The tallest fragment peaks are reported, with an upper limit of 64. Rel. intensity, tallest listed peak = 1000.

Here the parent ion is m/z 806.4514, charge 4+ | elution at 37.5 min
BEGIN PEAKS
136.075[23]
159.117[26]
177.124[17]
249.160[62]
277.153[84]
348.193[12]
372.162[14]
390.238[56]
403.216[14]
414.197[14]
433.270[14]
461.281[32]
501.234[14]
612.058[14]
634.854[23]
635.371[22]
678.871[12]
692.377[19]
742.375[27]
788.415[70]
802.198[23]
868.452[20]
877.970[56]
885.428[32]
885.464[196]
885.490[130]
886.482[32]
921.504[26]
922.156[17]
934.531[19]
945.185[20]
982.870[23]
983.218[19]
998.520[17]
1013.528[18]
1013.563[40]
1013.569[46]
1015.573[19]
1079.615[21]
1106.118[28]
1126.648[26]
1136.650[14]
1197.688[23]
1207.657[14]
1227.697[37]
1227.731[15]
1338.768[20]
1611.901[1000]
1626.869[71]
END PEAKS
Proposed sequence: YILAPKGLKAGDQIQSGVDAAIKPGNTLPMR
Match probability: 90%
Mods: none
Precursor mass error: +5.3 ppm
Source protein: Large ribosomal subunit protein uL2 (rplB, P60424)
Protein positions: 103-133
Residues the ladder does not order: Y1-I2, P5-D12, Q13-I14, S16-V18, G25-L28, P29-R31
Ions assigned: 136.075 [imm. Y]; 249.160 [a2]; 277.153 [b2]; 390.238 [b3]; 403.216 [y3]; 414.197 [internal GDQI]; 461.281 [b4]; 634.854 [y12 2+]; 692.377 [y13 2+]; 788.415 [y7]; 802.198 [parent-NH3 4+]; 868.452 [y8-NH3]; 877.970 [y17 2+]; 885.464 [y8]; 921.504 [y27 3+]; 945.185 [y28 3+]; 982.870 [y29 3+]; 998.520 [y19 2+]; 1013.563 [y9]; 1126.648 [y10]; 1197.688 [y11]; 1227.697 [b12]; 1611.901 [parent 2+]; 1626.869 [y16]

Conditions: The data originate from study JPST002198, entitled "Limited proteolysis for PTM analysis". The protease used was trypsin. The instrument used was TripleTOF 5600.